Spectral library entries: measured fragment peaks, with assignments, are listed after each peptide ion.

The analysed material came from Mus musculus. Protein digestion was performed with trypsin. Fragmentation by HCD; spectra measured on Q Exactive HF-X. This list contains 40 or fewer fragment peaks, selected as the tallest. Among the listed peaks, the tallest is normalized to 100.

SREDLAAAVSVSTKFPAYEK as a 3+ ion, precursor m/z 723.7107
155.0815 15
169.0973 13 internal PA
175.1190 15
183.1492 12
187.1077 13 internal VS
234.1237 31
240.1343 15
258.1442 19 y2-H2O
262.1184 14
268.1653 17
283.1442 16
372.1873 18 b7(2+)
407.7059 27 b8(2+)
488.2084 11 b4
491.7505 13 b10-H2O(2+)
500.7549 12 b10(2+)
535.7805 13 y9(2+)
537.2889 14
572.3036 36
607.3088 67 y5
621.3240 13
639.7984 30
672.3301 27 b6
743.3677 58 b7
754.3769 44 y6
814.4048 100 b8
871.4897 26
882.4750 18 y7
883.4658 16
885.4767 15 a9
913.4726 38 b9
931.4801 15
982.4951 32 b10-H2O
1000.5042 27 b10
1070.5500 45 y9
1099.5748 15 b11
1169.6161 15 y10
1185.6493 16
1186.6293 16
1256.6522 25 y11
Probability: 99%

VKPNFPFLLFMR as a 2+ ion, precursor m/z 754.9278
110.0717 24
120.0812 45 Imm-F
129.1025 100
136.0759 34
159.0915 17
175.1193 13 y1
211.1446 7 b2-NH3
212.1032 36
228.1703 6 b2
242.1502 7
244.1661 8
262.0863 18
339.2032 9
359.1708 14 internal PNF
452.2903 7
453.2285 4 y3
515.2615 4
532.2885 7
586.3328 18 b5
601.3652 10
641.3470 7 y10(2+)
655.3807 6
696.3632 5
705.3860 7 y11(2+)
714.3895 10
718.3657 5
734.3761 5
768.4661 8
800.4727 33
801.4918 6
813.4578 10
819.4142 7
857.0079 7
923.5166 37 y7
926.5419 4
977.5869 4
1070.5873 12 y8
1117.6066 5
1184.6361 7 y9
1281.6823 30 y10
Probability: 99%

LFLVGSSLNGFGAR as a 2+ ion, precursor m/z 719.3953
110.0717 7
120.0811 37 Imm-F
129.1025 16
136.0758 9
175.1194 11 y1
185.1651 21 internal LV-CO
213.1600 8 internal LV
228.1351 3 internal LN
233.1650 52 a2
261.1600 100 b2
303.1779 4 y3
318.1805 3
329.2236 3
360.2298 2 internal FLV
374.2440 30 b3
445.3188 2 a4
450.2478 2 y4
473.3142 2 b4
507.2699 5 y5
527.2829 6
545.3052 5
586.3339 3
607.3107 2
621.3108 10 y6
634.3196 2
676.4001 2
734.3951 6 y7
755.4376 2
805.4319 2
821.4252 10 y8
850.4175 2
888.4872 2
908.4584 13 y9
947.4714 4 y10-H2O
965.4796 67 y10
1047.5363 2
1057.4619 2
1064.5494 29 y11
1177.6324 14 y12
1335.7273 2
Probability: 99%

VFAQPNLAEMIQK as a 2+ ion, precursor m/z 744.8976
120.0810 92 Imm-F
129.1024 20 y1-H2O
136.0757 100
159.0916 26
175.1191 44
200.1029 21 internal AQ
201.1234 11
212.1028 14 internal PN
219.1143 11 internal FA
219.1492 84 a2
247.1441 99 b2
318.1813 34 b3
325.1864 11 internal PNL
335.2073 21
347.1712 15 internal FAQ
388.2557 8 y3
515.2564 37
519.2962 14 y4
522.2812 15 y9(2+)
577.3036 11 y10-H2O(2+)
582.2682 16
616.2707 9
618.2977 12
646.2948 32
648.3105 21
656.3065 19 internal PNLAEM
719.3748 16 y6
721.3118 18
721.8143 18
835.3686 14
835.8688 18
892.8809 10
893.3839 16
946.5068 7 y8
966.9190 10
1043.5543 98 y9
1082.4541 8
1089.5736 15
1154.5864 7 y10-NH3
1242.6475 12 y11
Probability: 99%